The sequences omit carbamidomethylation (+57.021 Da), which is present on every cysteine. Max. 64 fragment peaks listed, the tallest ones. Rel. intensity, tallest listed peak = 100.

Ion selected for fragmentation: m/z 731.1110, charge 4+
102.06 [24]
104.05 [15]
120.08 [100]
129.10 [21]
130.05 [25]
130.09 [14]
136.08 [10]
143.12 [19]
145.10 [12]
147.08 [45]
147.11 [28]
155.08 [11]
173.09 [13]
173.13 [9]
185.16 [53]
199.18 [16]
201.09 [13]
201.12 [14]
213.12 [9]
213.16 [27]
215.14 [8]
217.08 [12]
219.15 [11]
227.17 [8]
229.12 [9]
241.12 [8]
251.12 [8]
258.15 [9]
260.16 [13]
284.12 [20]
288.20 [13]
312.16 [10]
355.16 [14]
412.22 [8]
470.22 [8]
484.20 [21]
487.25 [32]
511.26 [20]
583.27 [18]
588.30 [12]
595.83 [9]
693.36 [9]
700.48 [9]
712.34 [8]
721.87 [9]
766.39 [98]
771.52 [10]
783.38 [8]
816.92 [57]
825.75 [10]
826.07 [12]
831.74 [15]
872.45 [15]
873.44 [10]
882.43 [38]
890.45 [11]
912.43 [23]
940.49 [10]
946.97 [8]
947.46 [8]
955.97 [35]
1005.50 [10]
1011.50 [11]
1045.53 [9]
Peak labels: 147.11 = y1, 487.25 = y4, 588.30 = y5, 595.83 = y10^2+, 766.39 = y13^2+, 511.26 = y13^3+, 816.92 = y14^2+, 882.43 = y15^2+, 955.97 = y16^2+, 1005.50 = y17^2+, 831.74 = y22^3+, 213.16 = b2, 783.38 = b8, 912.43 = b9, 1011.50 = b10, 129.10 = y1-H2O, 130.09 = y1-NH3, 258.15 = y2-H2O, 470.22 = y4-NH3, 946.97 = y16-H2O^2+, 947.46 = y16-NH3^2+, 185.16 = a2, 155.08 = internal PG, 173.09 = internal EA-CO, 173.13 = internal IS-CO, 201.09 = internal EA, 201.12 = internal IS, 215.14 = internal IT, 217.08 = internal SE, 229.12 = internal EV, 284.12 = internal EPG, 355.16 = internal PGEA, 484.20 = internal PGEAE, 583.27 = internal PGEAEV, 102.06 = immonium E, 104.05 = immonium M, 120.08 = immonium F
Peptide: VISEPGEAEVFMTPEDFVRSITPNEK
Match confidence: 0.99
Elemental formula: C129H201N31O44S
Calculated monoisotopic mass: 2920.4164 Da
Precursor mass error: -0.5 ppm
Cleavages seen: 12 of 25
Protein: Calcium uptake protein 1, mitochondrial (MICU1, Q9BPX6)
Residues: 136-161
Protein's organism: Homo sapiens
Residues whose order the peaks leave open: V1-I2, S3-E4, P5-A8, P14-D16, F17-I21, P23-E25

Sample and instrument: The biological source of the sample is Homo sapiens. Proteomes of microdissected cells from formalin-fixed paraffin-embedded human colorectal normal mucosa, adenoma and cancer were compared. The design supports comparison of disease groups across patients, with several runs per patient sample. Conditions of this sample: material: colorectal tissue, microdissected cells (FFPE); clinical group: adenoma. Proteins were subjected to digestion with trypsin. Dissociation method: HCD.